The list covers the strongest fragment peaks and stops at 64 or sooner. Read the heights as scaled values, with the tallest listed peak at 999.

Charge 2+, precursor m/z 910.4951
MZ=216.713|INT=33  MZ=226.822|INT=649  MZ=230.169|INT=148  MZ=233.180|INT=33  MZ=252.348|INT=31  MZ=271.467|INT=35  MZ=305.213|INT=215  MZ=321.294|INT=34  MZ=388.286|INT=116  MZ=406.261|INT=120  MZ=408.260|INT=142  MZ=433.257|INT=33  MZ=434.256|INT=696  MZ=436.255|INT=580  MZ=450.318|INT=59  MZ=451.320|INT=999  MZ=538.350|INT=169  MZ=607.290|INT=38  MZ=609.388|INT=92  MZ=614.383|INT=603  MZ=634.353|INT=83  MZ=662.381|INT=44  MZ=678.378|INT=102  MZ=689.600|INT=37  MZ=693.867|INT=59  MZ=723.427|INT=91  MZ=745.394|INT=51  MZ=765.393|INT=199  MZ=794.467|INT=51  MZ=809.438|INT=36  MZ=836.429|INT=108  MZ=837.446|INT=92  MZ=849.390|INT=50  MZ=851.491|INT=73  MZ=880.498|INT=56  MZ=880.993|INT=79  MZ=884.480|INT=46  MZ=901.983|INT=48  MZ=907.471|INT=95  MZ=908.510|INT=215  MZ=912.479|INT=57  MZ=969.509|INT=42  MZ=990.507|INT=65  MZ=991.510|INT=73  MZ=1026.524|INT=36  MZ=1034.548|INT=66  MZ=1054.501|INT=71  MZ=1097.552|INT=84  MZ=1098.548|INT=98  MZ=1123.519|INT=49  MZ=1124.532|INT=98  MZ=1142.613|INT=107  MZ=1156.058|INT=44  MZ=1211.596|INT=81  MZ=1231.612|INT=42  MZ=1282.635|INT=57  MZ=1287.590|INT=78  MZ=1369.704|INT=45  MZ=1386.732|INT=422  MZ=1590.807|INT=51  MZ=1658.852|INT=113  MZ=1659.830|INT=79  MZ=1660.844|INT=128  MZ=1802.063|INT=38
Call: (+304.21)-EPFSFGGANASK(+304.21) [almost certain]
Modifications: a TMTpro tag on the N-terminus and a TMTpro tag on K12 | Elemental formula: C70[13C]14H128N16[15N]4O24 | Monoisotopic mass: 1818.9761 Da | Share of listed intensity explained: 47% | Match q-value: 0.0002 | Protein's organism: Bdellovibrio bacteriovorus | Precursor neutral mass: 1818.976 Da
Annotation:
m/z 305.213: intact tag
m/z 406.261: a1
m/z 434.256: b1
m/z 451.320: y1
m/z 538.350: y2
m/z 609.388: y3
m/z 678.378: b3
m/z 693.867: y11++
m/z 723.427: y4
m/z 794.467: y5
m/z 851.491: y6
m/z 884.480: a5
m/z 901.983: precursor-NH3++
m/z 908.510: y7
m/z 912.479: b5
m/z 1026.524: b7
m/z 1097.552: b8
m/z 1098.548: b8 iso1
m/z 1142.613: y9
m/z 1211.596: b9
m/z 1282.635: b10
m/z 1369.704: y11-NH3
m/z 1386.732: y11

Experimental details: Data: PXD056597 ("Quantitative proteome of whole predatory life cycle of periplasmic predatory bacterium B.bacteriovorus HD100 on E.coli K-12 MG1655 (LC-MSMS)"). Sample: Bdellovibrio bacteriovorus HD100. The sample: strain: HD100 and K-12 MG1655; material: cell pellet; genotype: wild type; medium: Ca/HEPES buffer. Digestion protease: trypsin. Data acquired on Orbitrap Fusion Lumos.